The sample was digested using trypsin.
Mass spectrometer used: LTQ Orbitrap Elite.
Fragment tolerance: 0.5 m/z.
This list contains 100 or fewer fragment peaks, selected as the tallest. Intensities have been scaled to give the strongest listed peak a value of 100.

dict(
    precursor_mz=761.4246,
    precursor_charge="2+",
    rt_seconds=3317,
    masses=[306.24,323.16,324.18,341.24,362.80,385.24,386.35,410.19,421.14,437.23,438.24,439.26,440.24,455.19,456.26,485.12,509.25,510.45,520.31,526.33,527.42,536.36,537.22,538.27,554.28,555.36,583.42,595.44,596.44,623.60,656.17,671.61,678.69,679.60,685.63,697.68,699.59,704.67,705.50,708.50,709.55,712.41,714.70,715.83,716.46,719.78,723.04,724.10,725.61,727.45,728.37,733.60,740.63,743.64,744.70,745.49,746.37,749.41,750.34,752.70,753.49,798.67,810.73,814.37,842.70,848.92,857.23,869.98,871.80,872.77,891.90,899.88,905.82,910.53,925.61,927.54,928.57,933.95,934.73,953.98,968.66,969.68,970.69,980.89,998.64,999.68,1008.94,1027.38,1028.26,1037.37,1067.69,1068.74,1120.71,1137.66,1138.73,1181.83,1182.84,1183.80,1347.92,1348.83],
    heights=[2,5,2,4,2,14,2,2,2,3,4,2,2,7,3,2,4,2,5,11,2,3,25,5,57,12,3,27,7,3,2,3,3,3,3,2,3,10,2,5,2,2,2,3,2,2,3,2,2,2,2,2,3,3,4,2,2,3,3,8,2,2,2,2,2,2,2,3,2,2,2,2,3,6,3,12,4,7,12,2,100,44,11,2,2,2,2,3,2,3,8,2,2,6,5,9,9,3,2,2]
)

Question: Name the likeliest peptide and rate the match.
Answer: {"NPENVPYLPIPLR": "very strong"}

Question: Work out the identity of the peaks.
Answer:
mz,ion
968.66,y8+
554.28,b5+
969.68,y8+ isotope
595.44,y5+
537.22,b5-NH3+
385.24,y3+
927.54,b8+
555.36,b5+ isotope
526.33,a5+
704.67,y12++
1181.83,y10+
1182.84,y10+ isotope
1067.69,y9+
455.19,b4+
596.44,y5+ isotope
910.53,b8-NH3+
1137.66,b10+
538.27,b5-NH3+ isotope
708.50,y6+
323.16,b3-H2O+
1138.73,b10+ isotope
438.24,b4-NH3+
928.57,b8+ isotope
341.24,b3+
437.23,b4-H2O+
536.36,b5-H2O+
456.26,b4+ isotope
1068.74,y9+ isotope
814.37,b7+
709.55,y6+ isotope
386.35,y3+ isotope

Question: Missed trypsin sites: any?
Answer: No missed sites.

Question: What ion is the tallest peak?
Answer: That peak, m/z 968.66, is y8+: the last 8 residues (PYLPIPLR), charge 1+.

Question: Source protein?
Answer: Uncharacterized protein (Tb09.160.0470, Q38FZ3), residues 568 to 580.

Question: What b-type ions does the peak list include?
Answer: b3, b4, b5, b7, b8 and b10.